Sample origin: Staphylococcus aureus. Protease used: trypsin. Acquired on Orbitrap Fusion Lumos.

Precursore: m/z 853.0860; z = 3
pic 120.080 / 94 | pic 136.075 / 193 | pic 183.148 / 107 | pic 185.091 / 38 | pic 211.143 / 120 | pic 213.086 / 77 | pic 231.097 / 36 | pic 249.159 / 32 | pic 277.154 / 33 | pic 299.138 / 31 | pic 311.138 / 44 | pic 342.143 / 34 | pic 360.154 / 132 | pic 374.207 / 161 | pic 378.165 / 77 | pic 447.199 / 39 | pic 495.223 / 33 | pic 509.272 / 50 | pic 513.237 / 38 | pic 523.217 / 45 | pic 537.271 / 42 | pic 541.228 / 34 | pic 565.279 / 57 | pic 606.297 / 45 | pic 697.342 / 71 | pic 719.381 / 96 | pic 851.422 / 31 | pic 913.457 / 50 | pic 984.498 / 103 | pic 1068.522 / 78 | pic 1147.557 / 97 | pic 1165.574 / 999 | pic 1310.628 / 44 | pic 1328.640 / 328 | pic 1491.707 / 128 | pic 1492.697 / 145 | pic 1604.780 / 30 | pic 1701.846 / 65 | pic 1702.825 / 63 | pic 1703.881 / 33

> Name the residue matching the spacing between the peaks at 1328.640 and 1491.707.
Spacing 163.067 -> tyrosine (Y), residue mass 163.063.

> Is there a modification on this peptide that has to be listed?
No, nothing to report.

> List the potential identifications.
ETFYITTPIYYPSGNLHIGHAY
Estimated probability: 99%

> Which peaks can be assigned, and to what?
{"y4": 447.199, "y6": 697.342, "y10": 1068.522, "y11": 1165.574, "y12": 1328.640, "y13": 1491.707, "y14": 1604.780, "y15": 1701.846, "y15^2": 851.422, "b2": 231.097, "b3": 378.165, "b4": 541.228, "y11-H2O": 1147.557, "y12-H2O": 1310.628, "b2-H2O": 213.086, "b3-H2O": 360.154, "b4-H2O": 523.217, "a4": 513.237, "internal-PI-CO": 183.148, "internal-PS": 185.091, "internal-PI": 211.143, "internal-YI-CO": 249.159, "internal-YI": 277.154, "internal-FY": 311.138, "internal-PIY": 374.207, "internal-PIYY": 537.271, "internal-PSGNLH": 606.297, "imm(F)": 120.080, "imm(Y)": 136.075}

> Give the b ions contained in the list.
b2, b3 and b4.

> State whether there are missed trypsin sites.
None present.